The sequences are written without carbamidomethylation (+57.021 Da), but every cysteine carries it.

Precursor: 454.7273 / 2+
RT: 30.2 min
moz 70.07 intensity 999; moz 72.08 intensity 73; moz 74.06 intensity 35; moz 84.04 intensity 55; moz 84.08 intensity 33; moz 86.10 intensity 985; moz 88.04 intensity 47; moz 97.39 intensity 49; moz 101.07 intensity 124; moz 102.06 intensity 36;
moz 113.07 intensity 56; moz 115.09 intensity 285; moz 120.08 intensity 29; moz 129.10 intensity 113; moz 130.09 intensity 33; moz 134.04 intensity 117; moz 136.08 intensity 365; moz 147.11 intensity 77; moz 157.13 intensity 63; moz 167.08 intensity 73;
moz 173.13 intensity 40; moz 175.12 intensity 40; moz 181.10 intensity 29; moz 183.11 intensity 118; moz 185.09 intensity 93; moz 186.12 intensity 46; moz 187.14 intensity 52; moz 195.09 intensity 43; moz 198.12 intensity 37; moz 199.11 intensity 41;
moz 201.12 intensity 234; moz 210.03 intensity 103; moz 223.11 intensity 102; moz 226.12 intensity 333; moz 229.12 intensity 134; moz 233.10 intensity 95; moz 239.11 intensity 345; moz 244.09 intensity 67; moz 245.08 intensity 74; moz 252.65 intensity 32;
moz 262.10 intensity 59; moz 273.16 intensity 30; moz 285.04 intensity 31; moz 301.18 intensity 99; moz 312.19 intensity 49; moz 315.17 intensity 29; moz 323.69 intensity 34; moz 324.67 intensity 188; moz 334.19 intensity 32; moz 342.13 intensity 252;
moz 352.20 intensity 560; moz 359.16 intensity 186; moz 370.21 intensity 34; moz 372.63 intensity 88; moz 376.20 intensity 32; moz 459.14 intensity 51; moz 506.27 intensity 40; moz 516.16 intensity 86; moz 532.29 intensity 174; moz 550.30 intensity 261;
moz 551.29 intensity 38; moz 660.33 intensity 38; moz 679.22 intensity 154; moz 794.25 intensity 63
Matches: {"THLPTPQD": 0.98}
Formula: C39H61N11O14
Explained intensity: 59%
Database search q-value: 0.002
Measured neutral mass: 907.440 Da
What each peak is: 70.07 (imm(P)) | 74.06 (a1) | 84.04 (imm(Q-NH3)) | 86.10 (imm(L/I)) | 88.04 (imm(D)) | 101.07 (imm(Q)) | 134.04 (y1) | 181.10 (int PT-H2O) | 198.12 (int PQ-CO) | 199.11 (int PT) | 226.12 (int PQ) | 239.11 (b2) | 244.09 (y2-H2O) | 245.08 (y2-NH3) | 262.10 (y2) | 312.19 (int LPT) | 315.17 (b6-H2O++) | 334.19 (b3-H2O) | 342.13 (y3-NH3) | 352.20 (b3) | 359.16 (y3) | 532.29 (b5-H2O) | 550.30 (b5)

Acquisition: Species of origin: Porites lobata. The digesting enzyme was trypsin. MS2 spectra: HCD, acquired on Q Exactive.